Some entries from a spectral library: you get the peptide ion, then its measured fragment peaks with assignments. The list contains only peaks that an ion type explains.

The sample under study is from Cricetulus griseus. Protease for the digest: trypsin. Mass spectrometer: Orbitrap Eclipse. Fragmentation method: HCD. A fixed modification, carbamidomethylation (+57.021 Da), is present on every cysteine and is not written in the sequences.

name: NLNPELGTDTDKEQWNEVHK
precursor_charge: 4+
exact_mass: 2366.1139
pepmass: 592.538
MZ: [159.092,199.108,200.140,211.108,212.104,227.103,228.135,266.162,284.173,325.152,340.188,341.147,342.178,383.242,454.231,512.284,551.250,568.274,599.306,626.328,656.819,675.991,707.343,714.005,755.852,756.348,764.857,806.378,812.407,815.380,834.886,843.892,891.428,900.434,940.460,955.950,964.956,1013.480,1069.508]
y: [0.077,0.195,0.985,0.183,0.135,0.357,0.662,0.093,0.220,0.069,0.109,0.158,0.207,0.100,0.061,0.071,0.056,0.111,0.106,0.172,0.081,0.671,0.261,0.075,0.053,0.082,0.340,0.078,0.185,0.229,0.282,1.000,0.201,0.670,0.106,0.140,0.210,0.069,0.138]
label: ["Imm-W","internal PE-CO","a(2)","b(2)-NH3","internal NP","internal PE","b(2)","y(2)-H2O","y(2)","b(3)-NH3","internal PEL","internal NPE","b(3)","y(3)","internal LNPE","y(4)","b(5)-NH3","b(5)","y(9)^2","y(5)","y(10)^2","y(17)^3","y(11)^2","y(18)^3","y(12)-H2O^2","y(12)-NH3^2","y(12)^2","y(13)-H2O^2","y(6)","y(13)^2","y(14)-H2O^2","y(14)^2","y(15)-H2O^2","y(15)^2","y(7)","y(16)-H2O^2","y(16)^2","y(17)^2","y(8)"]
ID confidence: 99%